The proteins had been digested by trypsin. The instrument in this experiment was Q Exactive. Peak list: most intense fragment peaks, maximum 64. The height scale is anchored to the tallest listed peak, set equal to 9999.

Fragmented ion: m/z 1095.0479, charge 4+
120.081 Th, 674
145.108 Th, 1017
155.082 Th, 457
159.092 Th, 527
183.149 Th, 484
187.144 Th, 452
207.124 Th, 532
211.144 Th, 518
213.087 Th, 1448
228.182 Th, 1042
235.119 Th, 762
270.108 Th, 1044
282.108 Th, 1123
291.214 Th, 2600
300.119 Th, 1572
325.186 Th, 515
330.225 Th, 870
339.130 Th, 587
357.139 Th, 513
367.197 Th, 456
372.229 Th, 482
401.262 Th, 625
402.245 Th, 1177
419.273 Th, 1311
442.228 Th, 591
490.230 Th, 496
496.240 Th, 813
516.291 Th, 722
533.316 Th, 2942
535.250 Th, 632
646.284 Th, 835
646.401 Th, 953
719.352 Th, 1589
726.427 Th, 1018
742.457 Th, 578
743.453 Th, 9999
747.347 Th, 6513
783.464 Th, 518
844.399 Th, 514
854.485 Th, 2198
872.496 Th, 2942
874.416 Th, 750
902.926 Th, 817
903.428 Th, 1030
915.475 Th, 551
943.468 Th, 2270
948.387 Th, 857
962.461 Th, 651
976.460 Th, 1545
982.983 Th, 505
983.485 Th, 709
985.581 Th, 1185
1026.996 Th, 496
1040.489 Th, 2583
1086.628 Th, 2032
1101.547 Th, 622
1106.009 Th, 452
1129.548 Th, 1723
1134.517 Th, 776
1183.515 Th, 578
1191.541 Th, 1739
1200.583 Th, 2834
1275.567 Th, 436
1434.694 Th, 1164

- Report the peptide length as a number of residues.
  A total of 37 residues.

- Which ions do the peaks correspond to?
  [(291.214, "y1 +K[iTRAQ4plex]"), (419.273, "y2 +Q"), (533.316, "y3 +N"), (646.401, "y4 +L"), (743.453, "y5 +P"), (372.229, "y5^2"), (872.496, "y6 +E"), (985.581, "y7 +I"), (1086.628, "y8 +T"), (747.347, "b5"), (844.399, "b6 +P"), (943.468, "b7 +V"), (1129.548, "b8 +W"), (1200.583, "b9 +A"), (1434.694, "b11 +PH"), (874.416, "b14^2 +PTD"), (902.926, "b15^2 +G"), (976.460, "b16^2 +F"), (1040.489, "b17^2 +Q"), (1106.009, "b18^2 +M"), (1134.517, "b19^2 +G"), (1191.541, "b20^2 +N"), (401.262, "y2-18"), (402.245, "y2-17"), (516.291, "y3-17"), (726.427, "y5-17"), (854.485, "y6-18"), (719.352, "a5"), (915.475, "a7"), (1101.547, "a8"), (155.082, "internal GP"), (183.149, "internal PL-28"), (207.124, "internal PH-28"), (211.144, "internal PL"), (213.087, "internal PD"), (235.119, "internal PH"), (270.108, "internal GPD"), (282.108, "internal PDS-18"), (300.119, "internal PDS"), (325.186, "internal PLN"), (330.225, "internal GK[iTRAQ4plex]"), (357.139, "internal GPDS"), (442.228, "internal NIVD"), (646.284, "internal PTDGFQ"), (120.081, "F immonium"), (159.092, "W immonium"), (145.108, "intact tag"), (903.428, "b15^2+i")]

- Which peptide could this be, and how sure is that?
  [Acetyl]-MEDGK[iTRAQ4plex]PVWAPHPTDGFQMGNIVDIGPDSLTIEPLNQK[iTRAQ4plex] [0.99]